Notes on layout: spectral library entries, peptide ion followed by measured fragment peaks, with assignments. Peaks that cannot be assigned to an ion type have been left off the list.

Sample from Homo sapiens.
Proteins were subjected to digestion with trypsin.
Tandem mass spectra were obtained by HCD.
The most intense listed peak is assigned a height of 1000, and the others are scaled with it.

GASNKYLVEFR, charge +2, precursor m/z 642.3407
101.072  216 [a2] / 102.055  90 [imm E] / 112.087  64 [imm R-17] / 120.081  199 [imm F]
129.066  215 [b2] / 136.076  255 [imm Y] / 158.092  197 [y1-17] / 175.119  491 [y1]
202.082  66 [internal SN] / 216.098  106 [b3] / 243.147  69 [internal NK] / 277.155  67 [internal YL]
305.160  114 [y2-17] / 322.187  725 [y2] / 441.211  65 [b5-17] / 451.230  122 [y3]
550.298  270 [y4] / 604.273  132 [b6-17] / 633.830  71 [p-17^2+] / 663.382  718 [y5]
826.445  1000 [y6] / 954.543  211 [y7]
Estimated probability: 99%